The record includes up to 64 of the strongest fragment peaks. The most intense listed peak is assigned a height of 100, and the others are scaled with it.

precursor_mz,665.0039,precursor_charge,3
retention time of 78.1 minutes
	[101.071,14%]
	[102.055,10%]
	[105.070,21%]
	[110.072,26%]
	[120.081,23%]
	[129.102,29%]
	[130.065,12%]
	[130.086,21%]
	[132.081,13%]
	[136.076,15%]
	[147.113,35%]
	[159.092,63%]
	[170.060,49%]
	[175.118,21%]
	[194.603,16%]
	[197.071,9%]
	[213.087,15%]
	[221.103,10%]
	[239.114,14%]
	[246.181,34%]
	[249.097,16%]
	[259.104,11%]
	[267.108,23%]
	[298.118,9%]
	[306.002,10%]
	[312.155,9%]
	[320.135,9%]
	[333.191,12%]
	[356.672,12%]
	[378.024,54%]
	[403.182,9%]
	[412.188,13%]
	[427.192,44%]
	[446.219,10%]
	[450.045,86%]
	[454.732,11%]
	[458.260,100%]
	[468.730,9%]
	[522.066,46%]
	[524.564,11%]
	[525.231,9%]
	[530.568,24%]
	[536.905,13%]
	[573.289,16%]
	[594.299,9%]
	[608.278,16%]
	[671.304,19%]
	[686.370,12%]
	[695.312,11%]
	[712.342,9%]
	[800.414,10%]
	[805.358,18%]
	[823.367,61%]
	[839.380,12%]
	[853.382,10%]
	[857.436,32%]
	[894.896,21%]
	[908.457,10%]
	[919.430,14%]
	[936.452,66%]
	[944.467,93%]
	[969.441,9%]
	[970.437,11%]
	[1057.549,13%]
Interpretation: NDLHQSQLISGNLDPDVK, probability 0.99
Mods: none | Formula: C84H137N25O31 | Calculated mass: 1991.9912 Da | Explained intensity: 47% | Protein match: Fibrocystin-L (PKHD1L1, Q86WI1)
Fragment assignments:
  101.07 Imm-Q
  110.07 Imm-H
  129.10 y1-H2O
  130.09 y1-NH3
  147.11 y1
  213.09 int(DP)
  246.18 y2
  259.10 int(SGN)
  312.16 int(PDV)
  403.18 b7-H2O++
  412.19 b7++
  458.26 y4
  468.73 b8++
  573.29 y5
  608.28 b5
  686.37 y6
  695.31 b6
  800.41 y7
  805.36 b7-H2O
  823.37 b7
  857.44 y8
  908.46 a8
  919.43 b8-NH3
  936.45 b8
  944.47 y9
  1057.55 y10

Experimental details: The specimen is from Homo sapiens. Experimental condition: extract: depleted plasma, basic reversed-phase peptide fraction; fraction: 5. The enzyme used for digestion was trypsin. Fragmentation mode: HCD.